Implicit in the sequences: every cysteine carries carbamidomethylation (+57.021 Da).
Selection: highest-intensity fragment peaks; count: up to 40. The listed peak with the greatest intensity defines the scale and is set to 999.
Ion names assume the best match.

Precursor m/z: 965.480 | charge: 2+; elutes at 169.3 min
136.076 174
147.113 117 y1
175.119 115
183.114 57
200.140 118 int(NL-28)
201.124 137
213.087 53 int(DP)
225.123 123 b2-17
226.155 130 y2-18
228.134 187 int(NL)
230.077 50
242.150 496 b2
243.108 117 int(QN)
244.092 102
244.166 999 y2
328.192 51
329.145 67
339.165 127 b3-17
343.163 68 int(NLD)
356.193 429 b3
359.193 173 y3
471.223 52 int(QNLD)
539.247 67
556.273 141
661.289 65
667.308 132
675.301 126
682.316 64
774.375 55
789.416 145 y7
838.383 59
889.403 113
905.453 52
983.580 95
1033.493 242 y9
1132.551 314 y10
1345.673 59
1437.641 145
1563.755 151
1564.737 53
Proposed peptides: {"IQNLDN[Deamidated]VVEDSMLVDPK": "likely, 65%", "IQNLDNVVEDSMLVDPK selected as M+1": "long shot, 25%", "IQN[Deamidated]LDNVVEDSMLVDPK": "long shot, 10%"}
From protein: Vigilin (HDLBP, Q00341)
Protein positions: 794-810
Measured neutral mass: 1928.945 Da

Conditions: In terms of species, the sample is from Homo sapiens. Sample conditions: material: colon mucosa biopsy (sigmoid); clinical group: ulcerative colitis (non-inflamed tissue); method: nanoLC C18, Q Exactive Plus, positive DDA, label-free. The fragments were produced by HCD.